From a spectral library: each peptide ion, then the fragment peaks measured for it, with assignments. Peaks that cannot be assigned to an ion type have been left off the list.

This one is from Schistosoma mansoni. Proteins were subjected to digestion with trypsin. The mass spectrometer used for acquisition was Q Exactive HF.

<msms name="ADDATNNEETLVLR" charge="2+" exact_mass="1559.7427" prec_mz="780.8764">
<mz>1188.621 1087.575 1070.552 973.530 859.488 730.442 601.402 500.352 387.271 302.097 288.202 288.118 231.061 187.071 175.119 159.076</mz>
<relInt>0.699 1.000 0.189 0.555 0.716 0.795 0.583 0.130 0.297 0.614 0.451 0.237 0.088 0.237 0.552 0.105</relInt>
<assignment>"y10" "y9" "y9-NH3" "y8" "y7" "y6" "y5" "y4" "y3" "b3" "y2" "int DAT" "int DD" "b2" "y1" "a2"</assignment>
</msms>
Match confidence: 0.99

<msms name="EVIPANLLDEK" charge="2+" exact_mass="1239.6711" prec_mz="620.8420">
<mz>1012.560 899.482 881.469 802.431 731.395 624.333 617.353 509.306 504.267 450.245 396.224 391.182 342.203 324.191 283.139 276.155 258.144 229.118 228.134 211.107 201.123 169.097 147.113 141.102 130.086 129.102 102.055 86.096</mz>
<relInt>0.062 1.000 0.027 0.106 0.122 0.139 0.025 0.043 0.093 0.022 0.179 0.033 0.022 0.015 0.136 0.087 0.104 0.368 0.025 0.082 0.439 0.028 0.063 0.029 0.026 0.105 0.046 0.669</relInt>
<assignment>"y9" "y8" "y8-H2O" "y7" "y6" "b6" "y5" "int PANLL" "y4" "y8++" "int IPAN" "y3" "b3" "b3-H2O" "int PAN" "y2" "y2-H2O" "b2" "int NL" "b2-H2O" "a2" "int PA" "y1" "int PA-CO" "y1-NH3" "y1-H2O" "a1" "immonium L/I"</assignment>
</msms>
Match confidence: 0.99

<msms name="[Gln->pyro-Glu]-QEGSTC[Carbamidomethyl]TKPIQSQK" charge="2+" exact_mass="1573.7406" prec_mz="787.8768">
<mz>1089.571 929.543 700.396 490.264 468.174 385.133 367.125 362.203 339.203 258.145 257.160 241.082 147.113 130.086 129.102</mz>
<relInt>0.090 0.133 1.000 0.071 0.254 0.073 0.051 0.230 0.044 0.045 0.037 0.043 0.110 0.060 0.335</relInt>
<assignment>"y9" "y8" "y6" "y4" "b5-H2O" "b4" "b4-H2O" "y3" "int PIQ" "y2-NH3" "y2-H2O" "b2" "y1" "y1-NH3" "y1-H2O"</assignment>
</msms>
Match confidence: 0.99

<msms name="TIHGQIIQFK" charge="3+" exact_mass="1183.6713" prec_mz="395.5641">
<mz>833.488 650.360 633.335 632.351 622.366 537.277 535.324 519.266 509.281 436.230 422.240 409.218 405.211 404.228 391.208 352.197 334.188 323.145 294.181 276.133 251.149 248.139 242.149 195.087 187.144 147.112 130.086 129.102 120.081 110.071 101.071 86.097 84.081 84.045</mz>
<relInt>0.063 0.144 0.052 0.047 0.067 0.325 0.225 0.113 0.026 0.085 0.072 0.039 0.331 0.163 0.043 0.113 0.057 0.120 0.223 0.045 0.050 0.028 0.122 0.055 0.095 0.170 0.108 0.175 0.486 0.153 0.065 1.000 0.129 0.163</relInt>
<assignment>"y7" "b6" "b6-NH3" "b6-H2O" "a6" "b5" "y4" "b5-H2O" "a5" "int IHGQ" "y3" "b4" "y3-NH3" "y3-H2O" "b4-H2O" "b3" "b3-H2O" "int HGQ" "y2" "int QF" "int IH" "int QF-CO" "int QI" "int HG" "a2" "y1" "y1-NH3" "y1-H2O" "immonium F" "immonium H" "immonium Q" "immonium L/I" "immonium K-NH3" "immonium Q-NH3"</assignment>
</msms>
Match confidence: 0.99

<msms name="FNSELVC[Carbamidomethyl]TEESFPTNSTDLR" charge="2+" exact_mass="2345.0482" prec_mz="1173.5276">
<mz>1656.711 1639.697 1496.681 1395.633 1266.592 1137.551 1050.519 903.450 460.182 331.141 330.165 312.155 288.203 262.118 175.118</mz>
<relInt>1.000 0.103 0.176 0.116 0.134 0.220 0.068 0.792 0.051 0.030 0.061 0.028 0.339 0.061 0.057</relInt>
<assignment>"y14" "y14-NH3" "y13" "y12" "y11" "y10" "y9" "y8" "b4-H2O" "b3-H2O" "int SEL" "int SEL-H2O" "y2" "b2" "y1"</assignment>
</msms>
Match confidence: 0.99